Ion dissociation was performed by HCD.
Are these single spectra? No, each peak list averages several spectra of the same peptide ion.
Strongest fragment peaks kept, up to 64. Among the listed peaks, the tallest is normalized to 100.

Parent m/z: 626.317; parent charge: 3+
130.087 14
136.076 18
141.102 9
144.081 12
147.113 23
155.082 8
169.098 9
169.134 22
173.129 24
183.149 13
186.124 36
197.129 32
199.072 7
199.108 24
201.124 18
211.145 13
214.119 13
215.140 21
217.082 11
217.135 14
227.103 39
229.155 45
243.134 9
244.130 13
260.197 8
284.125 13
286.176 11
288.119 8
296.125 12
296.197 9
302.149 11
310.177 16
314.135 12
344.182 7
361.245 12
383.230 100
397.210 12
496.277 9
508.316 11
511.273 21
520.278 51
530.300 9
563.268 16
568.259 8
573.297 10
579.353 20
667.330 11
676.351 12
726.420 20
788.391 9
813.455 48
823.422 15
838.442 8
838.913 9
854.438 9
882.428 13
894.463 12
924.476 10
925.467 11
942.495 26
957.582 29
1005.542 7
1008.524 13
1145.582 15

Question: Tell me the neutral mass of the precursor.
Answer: Mass (neutral) 1875.929 Da, computed as (m/z − 1.00728) × 3.

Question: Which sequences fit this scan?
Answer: LSTGEMLHDLIVEEYK
ID confidence: near certain, 99%
Next best: none found

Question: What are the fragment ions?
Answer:
m/z 130.09: y_1-NH3
m/z 136.08: immonium Y
m/z 147.11: y_1
m/z 173.13: a_2
m/z 201.12: b_2
m/z 310.18: y_2
m/z 568.26: y_4
m/z 573.30: y_9++
m/z 667.33: y_5
m/z 788.39: y_13++
m/z 838.91: y_14++
m/z 882.43: y_15++
m/z 1008.52: y_8
m/z 1145.58: y_9

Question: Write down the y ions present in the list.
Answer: y1, y2, y4, y5, y8, y9, y13, y14 and y15.